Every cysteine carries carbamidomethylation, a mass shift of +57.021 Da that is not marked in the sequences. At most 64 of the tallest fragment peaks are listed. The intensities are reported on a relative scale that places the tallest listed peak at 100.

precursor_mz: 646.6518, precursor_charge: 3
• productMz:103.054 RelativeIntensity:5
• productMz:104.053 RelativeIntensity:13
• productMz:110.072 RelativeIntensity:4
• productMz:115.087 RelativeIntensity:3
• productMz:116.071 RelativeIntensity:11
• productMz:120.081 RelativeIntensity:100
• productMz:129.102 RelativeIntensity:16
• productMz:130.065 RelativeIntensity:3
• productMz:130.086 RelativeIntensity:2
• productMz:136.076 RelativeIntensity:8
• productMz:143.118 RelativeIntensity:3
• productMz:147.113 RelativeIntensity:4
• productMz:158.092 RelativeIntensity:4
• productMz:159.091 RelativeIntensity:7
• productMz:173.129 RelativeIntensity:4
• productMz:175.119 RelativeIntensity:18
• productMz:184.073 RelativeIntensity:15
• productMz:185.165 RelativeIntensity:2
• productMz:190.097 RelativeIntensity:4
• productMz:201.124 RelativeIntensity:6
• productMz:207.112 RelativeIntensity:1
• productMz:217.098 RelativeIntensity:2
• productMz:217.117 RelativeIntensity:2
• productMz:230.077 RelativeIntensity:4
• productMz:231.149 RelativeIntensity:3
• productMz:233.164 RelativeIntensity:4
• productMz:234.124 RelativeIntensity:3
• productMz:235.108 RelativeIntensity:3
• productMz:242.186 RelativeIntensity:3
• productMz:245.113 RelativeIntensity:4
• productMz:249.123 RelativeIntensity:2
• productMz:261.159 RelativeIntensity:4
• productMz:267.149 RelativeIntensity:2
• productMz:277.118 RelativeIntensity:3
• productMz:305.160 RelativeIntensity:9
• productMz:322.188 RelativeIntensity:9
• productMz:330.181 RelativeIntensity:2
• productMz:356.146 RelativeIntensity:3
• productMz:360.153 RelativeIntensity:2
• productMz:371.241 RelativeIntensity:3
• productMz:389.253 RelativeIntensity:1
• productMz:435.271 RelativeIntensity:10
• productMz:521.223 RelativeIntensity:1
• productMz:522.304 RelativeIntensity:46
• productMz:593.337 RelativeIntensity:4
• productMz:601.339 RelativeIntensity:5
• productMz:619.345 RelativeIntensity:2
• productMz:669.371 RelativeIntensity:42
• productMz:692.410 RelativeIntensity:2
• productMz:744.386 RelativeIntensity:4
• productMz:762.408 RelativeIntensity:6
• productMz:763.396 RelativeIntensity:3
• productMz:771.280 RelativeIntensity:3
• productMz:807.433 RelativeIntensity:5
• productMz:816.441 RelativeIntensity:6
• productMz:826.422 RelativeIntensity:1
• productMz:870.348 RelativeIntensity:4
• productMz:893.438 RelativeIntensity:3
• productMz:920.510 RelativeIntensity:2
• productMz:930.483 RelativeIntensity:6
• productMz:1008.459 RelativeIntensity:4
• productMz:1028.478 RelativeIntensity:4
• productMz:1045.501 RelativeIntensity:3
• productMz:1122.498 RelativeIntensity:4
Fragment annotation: imm(M) = 104.053 | imm(F) = 120.081 | y1-NH3+ = 158.092 | int(SL-CO) = 173.129 | y1+ = 175.119 | int(SL) = 201.124 | int(FS-CO) = 207.112 | int(FS-H2O) = 217.098 | int(TE(me)-CO) = 217.117 | int(DN) = 230.077 | int(LF-CO) = 233.164 | int(FS) = 235.108 | b2+ = 242.186 | int(TE(me)) = 245.113 | int(FE-CO) = 249.123 | int(LF) = 261.159 | int(FE) = 277.118 | y2-NH3+ = 305.160 | y2+ = 322.188 | b3-H2O+ = 371.241 | b3+ = 389.253 | y3+ = 435.271 | int(FETE(me)) = 521.223 | y4+ = 522.304 | b5-H2O+ = 601.339 | b5+ = 619.345 | y5+ = 669.371 | b6-H2O+ = 744.386 | b6+ = 762.408 | y6+ = 816.441 | b7+ = 893.438 | y7+ = 930.483 | b8+ = 1008.459 | y8-NH3+ = 1028.478 | y8+ = 1045.501 | b9+ = 1122.498
Top hit: KLFETE(me)MDNFFSLFR
ID confidence: fairly confident, 90%
Modified residues: methylation on E6; Chemical formula: C91H132N20O25S; Calculated monoisotopic mass: 1936.9393 Da; Precursor mass error: -3.0 ppm; Cleavages seen: 12 of 14; Source protein: UTP--glucose-1-phosphate uridylyltransferase (NCU02797, Q7SEL5); Taxon: Neurospora crassa; Neutral mass: 1936.934 Da

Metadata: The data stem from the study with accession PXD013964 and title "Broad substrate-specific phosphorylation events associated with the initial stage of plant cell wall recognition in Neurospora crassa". Material from Neurospora crassa was analysed. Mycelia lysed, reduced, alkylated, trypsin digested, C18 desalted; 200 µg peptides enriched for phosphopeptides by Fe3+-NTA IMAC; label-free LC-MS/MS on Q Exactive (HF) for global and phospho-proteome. Conditions of this sample: strain: FGSC 2489; genotype: wild type; medium: Vogel's salts, pre-grown on 2% sucrose; treatment: glucomannodextrins; dose: 2 mM; time: 2 minute. Digestion was done with trypsin.